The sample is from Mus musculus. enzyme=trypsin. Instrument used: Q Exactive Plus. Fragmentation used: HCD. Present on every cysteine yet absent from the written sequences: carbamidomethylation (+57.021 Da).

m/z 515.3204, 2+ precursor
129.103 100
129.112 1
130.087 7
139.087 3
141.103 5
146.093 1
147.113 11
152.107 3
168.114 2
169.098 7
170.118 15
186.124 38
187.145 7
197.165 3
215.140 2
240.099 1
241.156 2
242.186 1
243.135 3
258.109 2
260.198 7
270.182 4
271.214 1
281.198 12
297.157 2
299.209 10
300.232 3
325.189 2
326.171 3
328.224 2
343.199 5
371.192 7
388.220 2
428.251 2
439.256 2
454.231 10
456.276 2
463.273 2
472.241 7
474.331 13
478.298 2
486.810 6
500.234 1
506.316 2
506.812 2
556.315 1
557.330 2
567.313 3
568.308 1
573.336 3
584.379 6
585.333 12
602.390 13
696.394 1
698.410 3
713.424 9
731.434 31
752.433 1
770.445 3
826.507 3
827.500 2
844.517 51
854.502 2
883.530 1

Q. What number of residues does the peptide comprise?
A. Number of residues: 8.

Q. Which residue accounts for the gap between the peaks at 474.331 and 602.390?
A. The gap is 128.059, which matches glutamine (Q), residue mass 128.059.

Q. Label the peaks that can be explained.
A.
147.11  y1
260.20  y2
474.33  y3
602.39  y4
731.43  y5
844.52  y6
486.81  y7++
186.12  b2
299.21  b3
428.25  b4
556.32  b5
770.45  b6
883.53  b7
129.10  y1-H2O
130.09  y1-NH3
242.19  y2-H2O
584.38  y4-H2O
713.42  y5-H2O
826.51  y6-H2O
478.30  y7-NH3++
168.11  b2-H2O
169.10  b2-NH3
281.20  b3-H2O
752.43  b6-H2O
271.21  a3
506.32  prec-H2O++
506.81  prec-NH3++
215.14  int(LE-CO)
240.10  int(EQ-H2O)
243.14  int(LE)
258.11  int(EQ)
328.22  int(K(+86.04)L)
343.20  int(QK(+86.04))
371.19  int(LEQ)
454.23  int(EQK(+86.04)-H2O)
472.24  int(EQK(+86.04))

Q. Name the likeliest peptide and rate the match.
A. GKLEQK(+86.04)LK (prob. 90%)

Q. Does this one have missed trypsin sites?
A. Yes, 1; the enzyme did not cut after K2.